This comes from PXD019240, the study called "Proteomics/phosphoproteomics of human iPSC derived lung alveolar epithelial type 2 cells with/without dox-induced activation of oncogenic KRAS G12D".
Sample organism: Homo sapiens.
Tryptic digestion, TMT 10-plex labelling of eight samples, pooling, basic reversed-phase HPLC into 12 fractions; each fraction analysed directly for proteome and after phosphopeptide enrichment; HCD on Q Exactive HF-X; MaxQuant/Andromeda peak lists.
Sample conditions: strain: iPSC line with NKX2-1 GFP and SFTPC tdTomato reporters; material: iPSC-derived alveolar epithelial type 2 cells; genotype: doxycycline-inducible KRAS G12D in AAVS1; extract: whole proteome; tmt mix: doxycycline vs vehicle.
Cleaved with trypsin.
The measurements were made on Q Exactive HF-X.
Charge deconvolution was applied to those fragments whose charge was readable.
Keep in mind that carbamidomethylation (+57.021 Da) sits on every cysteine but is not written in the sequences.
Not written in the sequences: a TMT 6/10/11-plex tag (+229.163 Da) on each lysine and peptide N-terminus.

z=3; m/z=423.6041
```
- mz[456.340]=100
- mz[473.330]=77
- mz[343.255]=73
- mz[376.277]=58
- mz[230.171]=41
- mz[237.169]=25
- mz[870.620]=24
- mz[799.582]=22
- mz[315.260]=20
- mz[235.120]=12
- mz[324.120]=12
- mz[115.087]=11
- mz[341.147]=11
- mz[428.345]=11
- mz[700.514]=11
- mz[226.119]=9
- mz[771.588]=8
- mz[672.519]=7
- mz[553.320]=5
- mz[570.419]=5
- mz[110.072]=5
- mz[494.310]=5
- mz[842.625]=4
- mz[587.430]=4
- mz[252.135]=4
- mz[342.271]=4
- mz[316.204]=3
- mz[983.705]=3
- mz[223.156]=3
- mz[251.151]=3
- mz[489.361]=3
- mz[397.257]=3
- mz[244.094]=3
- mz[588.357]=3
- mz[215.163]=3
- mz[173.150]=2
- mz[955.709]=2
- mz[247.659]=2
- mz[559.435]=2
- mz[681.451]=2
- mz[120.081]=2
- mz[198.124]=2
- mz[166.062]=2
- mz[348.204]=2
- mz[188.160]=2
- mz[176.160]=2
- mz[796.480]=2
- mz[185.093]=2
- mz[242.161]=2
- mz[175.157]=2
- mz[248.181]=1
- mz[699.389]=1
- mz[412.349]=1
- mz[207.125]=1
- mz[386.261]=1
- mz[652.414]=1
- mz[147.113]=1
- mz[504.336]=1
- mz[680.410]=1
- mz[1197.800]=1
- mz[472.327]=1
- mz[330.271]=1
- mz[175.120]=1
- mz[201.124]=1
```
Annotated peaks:
376.28  y1
473.33  y2
237.17  y2(2+)
588.36  y3
343.26  b1
456.34  b2
681.45  b4
796.48  b5
699.39  y4-17
315.26  a1
428.35  a2
198.12  int(PQ-28)
226.12  int(PQ)
244.09  int(QD)
341.15  int(PQD)
230.17  whole tag
Sequences that fit:
- LLPQDPK (prob. 95%)
Modified residues: only the fixed ones
Theoretical neutral mass: 1267.7906 Da
Intensity explained: 68%
Protein: Maleylacetoacetate isomerase (GSTZ1, O43708)
Taxon: Homo sapiens
Measured neutral mass: 1267.790 Da
Residues the ladder does not order: P3-Q4